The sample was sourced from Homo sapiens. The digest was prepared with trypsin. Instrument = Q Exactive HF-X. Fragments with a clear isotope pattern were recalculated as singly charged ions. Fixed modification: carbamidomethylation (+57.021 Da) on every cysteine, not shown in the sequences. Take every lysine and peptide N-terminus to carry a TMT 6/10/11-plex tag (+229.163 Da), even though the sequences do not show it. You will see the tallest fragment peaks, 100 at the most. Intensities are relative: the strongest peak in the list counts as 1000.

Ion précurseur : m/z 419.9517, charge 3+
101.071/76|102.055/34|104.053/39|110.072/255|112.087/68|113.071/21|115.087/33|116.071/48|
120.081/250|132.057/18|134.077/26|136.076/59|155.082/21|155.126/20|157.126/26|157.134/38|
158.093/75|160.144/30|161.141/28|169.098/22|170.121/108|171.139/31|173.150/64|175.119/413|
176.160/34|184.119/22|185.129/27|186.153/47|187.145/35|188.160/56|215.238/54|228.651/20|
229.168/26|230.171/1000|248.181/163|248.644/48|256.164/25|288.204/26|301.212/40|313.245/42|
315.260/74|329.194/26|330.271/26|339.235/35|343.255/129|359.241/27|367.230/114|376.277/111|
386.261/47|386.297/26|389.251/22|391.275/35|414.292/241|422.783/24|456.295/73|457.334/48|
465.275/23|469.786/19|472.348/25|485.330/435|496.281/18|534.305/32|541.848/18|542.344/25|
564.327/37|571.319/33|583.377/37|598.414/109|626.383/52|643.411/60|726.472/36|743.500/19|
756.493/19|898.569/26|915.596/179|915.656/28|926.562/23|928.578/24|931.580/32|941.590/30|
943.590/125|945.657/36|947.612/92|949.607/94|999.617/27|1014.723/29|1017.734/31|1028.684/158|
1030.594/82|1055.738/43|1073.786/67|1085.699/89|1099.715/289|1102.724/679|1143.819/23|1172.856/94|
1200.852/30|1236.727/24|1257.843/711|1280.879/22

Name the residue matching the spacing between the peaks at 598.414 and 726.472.
That is a gap of 128.058, so it matches glutamine (Q) (residue mass 128.059).

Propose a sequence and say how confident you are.
- LAALQKR | 0.99

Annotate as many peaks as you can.
  101.071 immonium Q
  112.087 immonium R-NH3
  158.093 y1-NH3
  175.119 y1
  230.171 whole tag
  256.164 internal AAL
  315.260 a1
  343.255 b1
  386.297 a2
  414.292 b2
  422.783 y5++
  457.334 a3
  485.330 b3
  598.414 b4
  643.411 y3-NH3
  726.472 b5
  756.493 y4-NH3
  898.569 y6-NH3
  915.596 y6
  1257.843 parent

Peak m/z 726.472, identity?
What appears at m/z 726.472 is b5, namely the first 5 residues (LAALQ), charge 1+.

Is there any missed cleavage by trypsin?
The number of missed sites is 1: after K6.

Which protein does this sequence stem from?
Cell division cycle 5-like protein (CDC5L, Q99459), residues 182 to 188.

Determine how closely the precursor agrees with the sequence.
A theoretical m/z of 419.9518 puts the error at -0.1 ppm.